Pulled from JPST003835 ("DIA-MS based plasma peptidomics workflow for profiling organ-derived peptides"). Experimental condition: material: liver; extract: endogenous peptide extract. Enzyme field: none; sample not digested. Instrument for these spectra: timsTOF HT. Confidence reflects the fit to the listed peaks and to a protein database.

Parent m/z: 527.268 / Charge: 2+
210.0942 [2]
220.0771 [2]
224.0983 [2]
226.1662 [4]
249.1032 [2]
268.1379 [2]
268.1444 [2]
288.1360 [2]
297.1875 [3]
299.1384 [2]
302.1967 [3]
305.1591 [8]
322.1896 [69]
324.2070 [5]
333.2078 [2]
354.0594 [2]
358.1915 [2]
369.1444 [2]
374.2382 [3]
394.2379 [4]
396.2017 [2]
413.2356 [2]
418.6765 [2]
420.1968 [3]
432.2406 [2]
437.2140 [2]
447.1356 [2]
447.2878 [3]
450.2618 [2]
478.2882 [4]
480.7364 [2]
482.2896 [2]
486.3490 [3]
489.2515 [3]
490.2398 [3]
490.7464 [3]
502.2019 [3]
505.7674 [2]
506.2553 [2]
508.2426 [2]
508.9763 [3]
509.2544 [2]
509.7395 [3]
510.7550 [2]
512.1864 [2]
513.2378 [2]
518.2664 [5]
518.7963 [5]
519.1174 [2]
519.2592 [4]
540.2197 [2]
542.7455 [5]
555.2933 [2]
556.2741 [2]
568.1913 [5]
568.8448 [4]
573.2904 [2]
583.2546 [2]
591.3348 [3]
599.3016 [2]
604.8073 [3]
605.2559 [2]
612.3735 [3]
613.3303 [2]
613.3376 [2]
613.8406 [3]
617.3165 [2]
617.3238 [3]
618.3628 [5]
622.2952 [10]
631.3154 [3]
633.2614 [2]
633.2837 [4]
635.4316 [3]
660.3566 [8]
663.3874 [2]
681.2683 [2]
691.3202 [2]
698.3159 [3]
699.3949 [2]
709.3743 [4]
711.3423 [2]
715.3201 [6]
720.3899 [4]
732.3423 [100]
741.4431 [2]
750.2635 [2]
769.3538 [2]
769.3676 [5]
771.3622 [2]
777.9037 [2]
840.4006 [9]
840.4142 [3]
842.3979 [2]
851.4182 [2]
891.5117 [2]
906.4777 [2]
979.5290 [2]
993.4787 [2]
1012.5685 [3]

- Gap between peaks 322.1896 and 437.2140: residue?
  It works out to 115.0244, which fits aspartate (D) (residue mass 115.0269).

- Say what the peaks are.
  b3-NH3 at 268.14, y2-NH3 at 305.16, y2 at 322.19, b4 at 432.24, y3 at 437.21, y4-H2O at 490.24, p-H2O++ at 518.27, b6-H2O at 599.30, b6 at 617.32, y5 at 622.30, b7-NH3 at 715.32, b7 at 732.34, y6 at 769.37, y7 at 840.40

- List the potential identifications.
  #1 GRAFNADFR [confident]

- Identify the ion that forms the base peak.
  The peak at m/z 732.3423 belongs to b7, i.e. the first 7 residues (GRAFNAD), charge 1+.

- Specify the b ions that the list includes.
  b4, b6 and b7.